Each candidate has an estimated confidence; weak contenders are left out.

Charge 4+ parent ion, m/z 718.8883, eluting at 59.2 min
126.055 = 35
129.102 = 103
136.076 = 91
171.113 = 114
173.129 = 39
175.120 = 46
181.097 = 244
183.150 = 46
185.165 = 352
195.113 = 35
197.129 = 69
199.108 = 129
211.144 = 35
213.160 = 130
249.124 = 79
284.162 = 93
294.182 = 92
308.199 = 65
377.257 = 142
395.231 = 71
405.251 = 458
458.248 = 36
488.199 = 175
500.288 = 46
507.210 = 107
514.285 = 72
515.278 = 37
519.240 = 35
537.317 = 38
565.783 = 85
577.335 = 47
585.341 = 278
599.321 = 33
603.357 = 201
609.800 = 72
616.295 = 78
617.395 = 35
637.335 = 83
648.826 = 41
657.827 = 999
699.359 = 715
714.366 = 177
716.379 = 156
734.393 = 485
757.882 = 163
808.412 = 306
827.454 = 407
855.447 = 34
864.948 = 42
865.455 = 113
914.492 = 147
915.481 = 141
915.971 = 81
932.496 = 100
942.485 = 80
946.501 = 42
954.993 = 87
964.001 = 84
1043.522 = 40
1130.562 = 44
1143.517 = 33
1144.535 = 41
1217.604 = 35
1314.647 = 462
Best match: VLPPPLPTMPTLTSLPSSTDKPSGPWR, probability 99%
Elemental formula: C131H210N32O38S
Error: +1.3 ppm
Explained intensity: 67%
Protein: Angiopoietin-related protein 2 (ANGPTL2, Q9UKU9)
Protein positions: 250-276
Protein's organism: Homo sapiens
Neutral mass: 2871.524 Da
Residues the ladder does not order: V1-L2, P3-L6, P7-M9, P22-S23, P25-W26
Ion assignments: 171.113 PT-CO internal; 175.120 y1; 181.097 PT-H2O internal; 183.150 LP-CO internal; 185.165 a2; 195.113 PP internal; 199.108 PT internal; 211.144 LP internal; 213.160 b2; 308.199 LPP internal; 405.251 LPPP internal; 458.248 y3; 488.199 PSSTD internal; 515.278 y4; 565.783 y10^2; 616.295 PSSTDK internal; 617.395 b6; 637.335 PPLPTM internal; 648.826 y12-H2O^2; 657.827 y12^2; 699.359 y6; 714.366 y13^2; 757.882 y14^2; 808.412 y15^2; 827.454 y7; 864.948 y16^2; 915.481 y17^2; 942.485 y8; 954.993 y18-H2O^2; 964.001 y18^2; 1043.522 y9; 1130.562 y10; 1217.604 y11; 1314.647 y12

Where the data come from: Sample origin: Homo sapiens. Digested with trypsin. Fragmentation: HCD.